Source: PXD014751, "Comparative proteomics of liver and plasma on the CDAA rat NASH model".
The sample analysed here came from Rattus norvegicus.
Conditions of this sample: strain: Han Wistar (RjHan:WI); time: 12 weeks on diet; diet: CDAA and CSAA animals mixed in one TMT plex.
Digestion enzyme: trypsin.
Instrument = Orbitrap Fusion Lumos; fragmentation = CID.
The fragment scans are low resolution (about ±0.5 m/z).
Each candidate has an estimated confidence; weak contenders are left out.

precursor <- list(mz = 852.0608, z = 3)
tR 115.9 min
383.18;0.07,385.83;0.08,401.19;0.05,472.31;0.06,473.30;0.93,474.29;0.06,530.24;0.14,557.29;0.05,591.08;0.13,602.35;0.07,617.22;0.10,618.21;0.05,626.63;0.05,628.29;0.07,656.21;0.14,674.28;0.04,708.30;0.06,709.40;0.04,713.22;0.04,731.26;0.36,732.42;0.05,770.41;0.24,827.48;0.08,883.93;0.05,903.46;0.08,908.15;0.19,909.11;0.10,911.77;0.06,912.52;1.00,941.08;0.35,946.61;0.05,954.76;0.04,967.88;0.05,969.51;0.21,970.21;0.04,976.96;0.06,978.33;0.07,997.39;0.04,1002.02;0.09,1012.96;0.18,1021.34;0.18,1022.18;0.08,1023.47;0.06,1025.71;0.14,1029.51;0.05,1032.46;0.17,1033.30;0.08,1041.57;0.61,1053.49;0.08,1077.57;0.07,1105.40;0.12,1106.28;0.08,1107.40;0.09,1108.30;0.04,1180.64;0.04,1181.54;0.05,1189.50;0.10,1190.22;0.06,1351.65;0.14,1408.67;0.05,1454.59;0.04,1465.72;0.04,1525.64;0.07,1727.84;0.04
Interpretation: (ac)-AESAESGGPPGAQDSAADSGPAEPK(tmt) [99%]
Chemical formula: C102[13C]4H165N28[15N]O44
Calculated monoisotopic mass: 2553.1670 Da
Precursor error: -2.5 ppm
Backbone bonds with an ion: 13 of 24
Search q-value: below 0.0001
From protein: Ubiquilin-1 (Ubqln1, Q9JJP9)
Taxon: Rattus norvegicus
Peak assignments: 383.18 (b(4)-H2O) | 385.83 (y(5) 2+) | 401.19 (b(4)) | 473.30 (y(2)) | 474.29 (y(2) M+1) | 530.24 (b(5)) | 591.08 (b(13) 2+) | 602.35 (y(3)) | 617.22 (b(6)) | 618.21 (b(6) M+1) | 656.21 (b(7)-H2O) | 674.28 (b(7)) | 713.22 (b(8)-H2O) | 731.26 (b(8)) | 732.42 (b(8) M+1) | 770.41 (y(5)) | 827.48 (y(6)) | 883.93 (b(20)-H2O 2+) | 903.46 (y(17)-H2O 2+) | 912.52 (y(17) 2+) | 941.08 (y(18) 2+) | 967.88 (b(22)-H2O 2+) | 969.51 (y(19) 2+) | 976.96 (b(22) 2+) | 1012.96 (y(20) 2+) | 1029.51 (y(8)) | 1032.46 (b(23)-H2O 2+) | 1041.57 (b(23) 2+) | 1053.49 (b(12)) | 1077.57 (y(21) 2+) | 1181.54 (b(13)) | 1454.59 (b(16)) | 1525.64 (b(17))